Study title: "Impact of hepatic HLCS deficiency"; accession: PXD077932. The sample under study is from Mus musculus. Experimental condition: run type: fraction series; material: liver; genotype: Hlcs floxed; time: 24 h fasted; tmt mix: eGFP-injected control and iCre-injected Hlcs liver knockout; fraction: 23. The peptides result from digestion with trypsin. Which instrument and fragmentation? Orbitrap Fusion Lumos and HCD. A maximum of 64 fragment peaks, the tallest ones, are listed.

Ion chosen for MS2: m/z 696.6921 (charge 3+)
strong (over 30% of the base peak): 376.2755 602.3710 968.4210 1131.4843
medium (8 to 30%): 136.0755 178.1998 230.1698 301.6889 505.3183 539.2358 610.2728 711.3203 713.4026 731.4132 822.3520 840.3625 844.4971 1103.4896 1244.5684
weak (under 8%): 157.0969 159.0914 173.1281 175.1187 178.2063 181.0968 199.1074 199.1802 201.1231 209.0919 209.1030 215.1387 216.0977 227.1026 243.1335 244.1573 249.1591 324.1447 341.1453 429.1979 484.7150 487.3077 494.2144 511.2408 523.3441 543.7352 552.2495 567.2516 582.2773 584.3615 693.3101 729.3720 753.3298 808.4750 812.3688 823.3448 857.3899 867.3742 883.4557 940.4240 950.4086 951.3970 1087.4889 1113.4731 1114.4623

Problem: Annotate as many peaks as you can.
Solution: 136.08: imm. Y | 159.09: imm. W | 199.11: internal-EP-28 | 209.09: internal-EP-18 | 209.10: internal-HA | 215.14: internal-IE-28 | 216.10: b(2) | 227.10: internal-EP | 230.17: tag ion | 243.13: internal-IE | 244.16: y(2)-18(2+) | 301.69: y(3)(2+) | 324.14: internal-WH | 376.28: y(1) | 484.72: b(8)(2+) | 487.31: y(2)-18 | 505.32: y(2) | 511.24: a(4) | 539.24: b(4) | 582.28: a(5) | 584.36: y(3)-18 | 602.37: y(3) | 610.27: b(5) | 693.31: b(6)-18 | 711.32: b(6) | 713.40: y(4)-18 | 731.41: y(4) | 812.37: a(7) | 822.35: b(7)-18 | 840.36: b(7) | 844.50: y(5) | 940.42: a(8) | 950.41: b(8)-18 | 951.40: b(8)-17 | 968.42: b(8) | 1103.49: a(9) | 1113.47: b(9)-18 | 1114.46: b(9)-17 | 1131.48: b(9) | 1244.57: b(10)

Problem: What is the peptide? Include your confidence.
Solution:
#1 TNWHATEQYIIEPEK(+229.16)	high, 99%

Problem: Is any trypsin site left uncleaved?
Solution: No missed sites.